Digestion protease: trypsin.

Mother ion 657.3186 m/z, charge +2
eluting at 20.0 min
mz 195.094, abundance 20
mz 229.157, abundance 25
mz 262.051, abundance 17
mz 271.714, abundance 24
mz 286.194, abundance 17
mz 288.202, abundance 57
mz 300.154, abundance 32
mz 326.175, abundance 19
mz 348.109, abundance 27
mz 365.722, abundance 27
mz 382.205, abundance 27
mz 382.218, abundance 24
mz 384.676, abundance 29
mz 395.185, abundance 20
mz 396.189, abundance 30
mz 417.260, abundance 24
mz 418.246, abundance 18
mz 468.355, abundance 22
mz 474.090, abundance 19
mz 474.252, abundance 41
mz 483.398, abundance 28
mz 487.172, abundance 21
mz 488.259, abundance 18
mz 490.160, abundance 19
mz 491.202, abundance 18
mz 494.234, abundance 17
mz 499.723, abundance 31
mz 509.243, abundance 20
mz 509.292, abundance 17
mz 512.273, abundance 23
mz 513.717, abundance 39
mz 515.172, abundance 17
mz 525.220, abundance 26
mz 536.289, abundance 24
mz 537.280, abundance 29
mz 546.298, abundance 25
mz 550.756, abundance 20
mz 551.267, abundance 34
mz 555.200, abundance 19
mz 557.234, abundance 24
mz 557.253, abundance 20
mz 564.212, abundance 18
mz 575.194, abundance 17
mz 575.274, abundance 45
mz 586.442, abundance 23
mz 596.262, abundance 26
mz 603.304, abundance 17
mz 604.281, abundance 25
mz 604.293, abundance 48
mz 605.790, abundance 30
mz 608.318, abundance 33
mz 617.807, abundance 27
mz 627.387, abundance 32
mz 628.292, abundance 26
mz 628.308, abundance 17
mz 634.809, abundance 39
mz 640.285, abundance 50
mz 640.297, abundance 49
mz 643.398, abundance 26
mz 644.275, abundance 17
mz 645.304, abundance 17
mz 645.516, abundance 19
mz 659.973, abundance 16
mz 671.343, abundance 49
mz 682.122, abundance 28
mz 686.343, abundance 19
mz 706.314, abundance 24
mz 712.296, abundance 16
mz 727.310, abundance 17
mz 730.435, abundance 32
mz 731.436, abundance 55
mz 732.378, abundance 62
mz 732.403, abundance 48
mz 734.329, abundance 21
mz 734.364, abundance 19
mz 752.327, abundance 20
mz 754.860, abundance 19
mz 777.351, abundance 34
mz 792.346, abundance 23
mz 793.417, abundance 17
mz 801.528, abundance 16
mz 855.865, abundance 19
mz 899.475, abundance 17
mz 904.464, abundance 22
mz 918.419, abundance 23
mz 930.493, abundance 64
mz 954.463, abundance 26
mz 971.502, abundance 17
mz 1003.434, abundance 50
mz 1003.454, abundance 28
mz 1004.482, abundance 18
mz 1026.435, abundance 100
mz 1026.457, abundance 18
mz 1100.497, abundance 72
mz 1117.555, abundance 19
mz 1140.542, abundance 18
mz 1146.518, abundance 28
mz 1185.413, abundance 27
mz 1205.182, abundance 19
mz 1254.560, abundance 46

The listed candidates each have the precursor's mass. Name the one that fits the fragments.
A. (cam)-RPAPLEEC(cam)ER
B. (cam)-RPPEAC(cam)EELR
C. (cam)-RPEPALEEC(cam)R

Option B, (cam)-RPPEAC(cam)EELR.

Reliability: high
Fragment assignments: 288.202 (y2) | 546.298 (y4) | 706.314 (y5) | 777.351 (y6) | 1003.454 (y8) | 1100.497 (y9) | 550.756 (y9(2+)) | 537.280 (b4) | 608.318 (b5) | 384.676 (b6(2+)) | 1026.435 (b8) | 513.717 (b8(2+))